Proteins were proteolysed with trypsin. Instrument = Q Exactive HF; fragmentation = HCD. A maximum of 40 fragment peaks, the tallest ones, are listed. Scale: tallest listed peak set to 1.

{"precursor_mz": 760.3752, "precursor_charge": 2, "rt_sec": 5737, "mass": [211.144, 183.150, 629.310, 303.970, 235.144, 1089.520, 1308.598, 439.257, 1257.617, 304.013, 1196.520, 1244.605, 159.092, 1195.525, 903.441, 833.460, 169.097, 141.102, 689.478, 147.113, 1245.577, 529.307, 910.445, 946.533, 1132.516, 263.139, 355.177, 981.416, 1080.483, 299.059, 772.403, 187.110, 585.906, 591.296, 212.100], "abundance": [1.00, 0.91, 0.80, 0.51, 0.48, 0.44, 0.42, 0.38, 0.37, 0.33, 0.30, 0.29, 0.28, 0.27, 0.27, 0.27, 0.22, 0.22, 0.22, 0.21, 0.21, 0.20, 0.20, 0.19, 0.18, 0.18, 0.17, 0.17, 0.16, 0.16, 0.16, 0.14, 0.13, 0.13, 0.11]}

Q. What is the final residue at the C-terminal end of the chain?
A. K (lysine).

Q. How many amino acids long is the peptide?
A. Number of residues: 12.

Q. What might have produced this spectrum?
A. VYPAWMENPWVK - 0.99

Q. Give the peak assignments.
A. 147.11 is y_1, 159.09 is imm(W), 235.14 is a_2, 263.14 is b_2, 355.18 is int PAW, 529.31 is y_4, 629.31 is y_10(2+), 772.40 is y_6, 903.44 is y_7, 1089.52 is y_8, 1257.62 is y_10

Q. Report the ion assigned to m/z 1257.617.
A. Peak at m/z 1257.617, assigned y_10: the last 10 residues (PAWMENPWVK), charge 1+.

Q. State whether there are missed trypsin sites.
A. None present.